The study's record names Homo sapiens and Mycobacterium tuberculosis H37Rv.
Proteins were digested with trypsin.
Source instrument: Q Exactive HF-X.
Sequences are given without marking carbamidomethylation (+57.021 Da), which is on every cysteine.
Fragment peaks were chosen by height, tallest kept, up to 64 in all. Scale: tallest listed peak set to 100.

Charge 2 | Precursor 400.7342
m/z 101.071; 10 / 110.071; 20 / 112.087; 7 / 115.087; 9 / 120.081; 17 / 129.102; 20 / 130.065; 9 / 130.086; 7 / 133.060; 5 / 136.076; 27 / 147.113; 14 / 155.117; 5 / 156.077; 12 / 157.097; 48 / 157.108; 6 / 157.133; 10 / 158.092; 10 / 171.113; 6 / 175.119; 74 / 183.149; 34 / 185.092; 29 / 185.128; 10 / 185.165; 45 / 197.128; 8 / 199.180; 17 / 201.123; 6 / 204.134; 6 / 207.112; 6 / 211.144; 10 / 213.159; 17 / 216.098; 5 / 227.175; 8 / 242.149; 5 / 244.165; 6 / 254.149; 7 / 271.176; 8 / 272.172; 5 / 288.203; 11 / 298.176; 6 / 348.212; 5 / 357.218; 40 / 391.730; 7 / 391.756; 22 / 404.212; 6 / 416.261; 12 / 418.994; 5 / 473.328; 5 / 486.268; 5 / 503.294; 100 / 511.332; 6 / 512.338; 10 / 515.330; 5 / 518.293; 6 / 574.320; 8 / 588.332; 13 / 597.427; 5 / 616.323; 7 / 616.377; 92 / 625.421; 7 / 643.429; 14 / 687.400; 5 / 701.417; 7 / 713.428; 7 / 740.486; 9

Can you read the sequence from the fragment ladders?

The precursor, m/z 400.7342 with charge state 2+, has neutral mass 799.454 Da.

y ladder, read from the C-terminal end, beginning with water plus a proton (19.018):
y1 175.119: +156.101 = R
y2 288.203: +113.084 = L/I
y3 416.261: +128.058 = Q
y4 503.294: +87.033 = S
y5 616.377: +113.083 = L/I
y6 713.428: +97.051 = P
Mass difference, last y ion to MH+: 87.03 = S

From a start of one proton (1.007), the b ions read from the N-terminal end:
b2 185.092: +184.085 = a gap that may be P + S (this step gives no order)
b3 298.176: +113.084 = L/I

Match: SPLSQLR, calculated mass 799.455 Da. The masses do not tell L from I, so that choice is not read from the ladders.

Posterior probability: 99%
Peak annotations: y1 175.12, y2 288.20, y3 416.26, y4 503.29, y5 616.38, y6 713.43, y6(2+) 357.22, b2 185.09, b3 298.18, y1-H2O 157.11, y1-NH3 158.09, y2-NH3 271.18, y4-NH3 486.27, y6-H2O(2+) 348.21, a2 157.10, parent-H2O(2+) 391.73, int. PL-CO 183.15, int. LS 201.12, int. PL 211.14, int. SQ 216.10, int. QL 242.15, Imm-Q 101.07, Imm-R-NH3 112.09